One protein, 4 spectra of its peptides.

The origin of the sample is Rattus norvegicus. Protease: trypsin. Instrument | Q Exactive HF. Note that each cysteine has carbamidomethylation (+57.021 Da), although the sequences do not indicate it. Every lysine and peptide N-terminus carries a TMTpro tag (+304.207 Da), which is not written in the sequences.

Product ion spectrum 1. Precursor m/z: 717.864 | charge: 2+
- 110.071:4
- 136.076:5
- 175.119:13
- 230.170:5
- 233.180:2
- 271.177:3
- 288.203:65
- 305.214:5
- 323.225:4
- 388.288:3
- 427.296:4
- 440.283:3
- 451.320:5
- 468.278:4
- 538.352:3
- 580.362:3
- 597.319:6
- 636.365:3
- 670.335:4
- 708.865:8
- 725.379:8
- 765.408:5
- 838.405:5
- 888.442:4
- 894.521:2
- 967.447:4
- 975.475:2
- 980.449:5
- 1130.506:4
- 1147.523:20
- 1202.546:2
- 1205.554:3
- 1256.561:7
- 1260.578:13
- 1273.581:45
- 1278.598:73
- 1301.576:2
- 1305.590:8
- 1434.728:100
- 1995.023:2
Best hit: YEQYSGDIR (99%)
Marked peaks: 1434.728 precursor | 288.203 y2 | 1147.523 b7 | 175.119 y1 | 725.379 b3 | 597.319 b2 | 305.214 whole tag | 838.405 y7 | 136.076 Imm-Y | 468.278 b1 | 888.442 b4 | 967.447 y8 | 271.177 y2-NH3 | 440.283 a1 | 975.475 b5

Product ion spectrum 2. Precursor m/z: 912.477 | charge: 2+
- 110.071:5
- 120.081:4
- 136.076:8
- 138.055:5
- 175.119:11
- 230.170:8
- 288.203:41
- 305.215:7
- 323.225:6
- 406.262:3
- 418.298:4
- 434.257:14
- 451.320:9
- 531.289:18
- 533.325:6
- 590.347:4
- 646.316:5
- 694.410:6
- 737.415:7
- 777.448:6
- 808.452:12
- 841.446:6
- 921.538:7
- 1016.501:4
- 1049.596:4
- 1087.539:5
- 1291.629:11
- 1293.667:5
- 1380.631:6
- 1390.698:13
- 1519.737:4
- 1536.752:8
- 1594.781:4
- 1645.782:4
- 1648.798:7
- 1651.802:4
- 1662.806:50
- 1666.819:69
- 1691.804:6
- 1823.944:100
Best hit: EVGFALQEDQDIR (99%)
Marked peaks: 1823.944 precursor | 288.203 y2 | 531.289 y4 | 434.257 b1 | 1390.698 y12 | 808.452 b5 | 1291.629 y11 | 175.119 y1 | 1536.752 b11 | 737.415 b4 | 305.215 whole tag | 921.538 b6 | 533.325 b2 | 646.316 y5 | 1087.539 y9 | 1293.667 b9 | 120.081 Imm-F | 590.347 b3 | 1049.596 b7 | 1016.501 y8 | 1519.737 b11-NH3 | 406.262 a1

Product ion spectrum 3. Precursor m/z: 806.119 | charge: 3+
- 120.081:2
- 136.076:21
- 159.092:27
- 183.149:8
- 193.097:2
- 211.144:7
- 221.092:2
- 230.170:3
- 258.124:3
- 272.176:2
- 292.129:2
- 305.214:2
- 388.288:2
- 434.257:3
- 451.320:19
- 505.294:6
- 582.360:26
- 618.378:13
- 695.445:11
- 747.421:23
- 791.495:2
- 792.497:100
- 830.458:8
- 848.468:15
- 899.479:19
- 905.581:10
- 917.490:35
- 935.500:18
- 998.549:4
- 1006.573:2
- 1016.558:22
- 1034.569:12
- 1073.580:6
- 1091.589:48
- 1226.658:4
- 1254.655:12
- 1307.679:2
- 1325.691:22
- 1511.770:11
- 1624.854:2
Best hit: EALETSVGYAWLPLMK (99%)
Marked peaks: 792.497 y4 | 1091.589 b8 | 917.490 b6-H2O | 159.092 Imm-W | 582.360 y2 | 747.421 b4 | 1016.558 b7-H2O | 1325.691 b10 | 136.076 Imm-Y | 451.320 y1 | 935.500 b6 | 848.468 b5 | 618.378 b3 | 1254.655 b9 | 1034.569 b7 | 1511.770 b11 | 695.445 y3 | 905.581 y5 | 183.149 internal LP-CO | 830.458 b5-H2O | 211.144 internal LP | 1073.580 b8-H2O | 505.294 b2 | 1226.658 a9 | 434.257 b1 | 258.124 internal AW | 305.214 whole tag | 1006.573 a7 | 221.092 internal GY | 193.097 internal GY-CO | 1624.854 b12 | 292.129 internal GYA | 1307.679 b10-H2O

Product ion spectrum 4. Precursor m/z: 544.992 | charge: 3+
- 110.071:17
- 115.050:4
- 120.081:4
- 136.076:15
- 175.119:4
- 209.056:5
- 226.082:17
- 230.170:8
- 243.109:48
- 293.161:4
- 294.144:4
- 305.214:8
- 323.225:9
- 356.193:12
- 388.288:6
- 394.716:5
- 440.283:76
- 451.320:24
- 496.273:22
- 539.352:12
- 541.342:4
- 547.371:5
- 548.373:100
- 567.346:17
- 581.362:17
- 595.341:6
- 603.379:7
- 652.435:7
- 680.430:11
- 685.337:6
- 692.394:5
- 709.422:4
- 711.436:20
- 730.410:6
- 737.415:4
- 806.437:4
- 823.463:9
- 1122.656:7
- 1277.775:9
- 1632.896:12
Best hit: NQIYVYPK (95%)
Marked peaks: 548.373 y2 | 451.320 y1 | 711.436 y3 | 136.076 Imm-Y | 823.463 b4 | 305.214 whole tag | 806.437 b4-NH3

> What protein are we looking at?
Dedicator of cytokinesis 10 (Dock10, A0ABK0KZN9).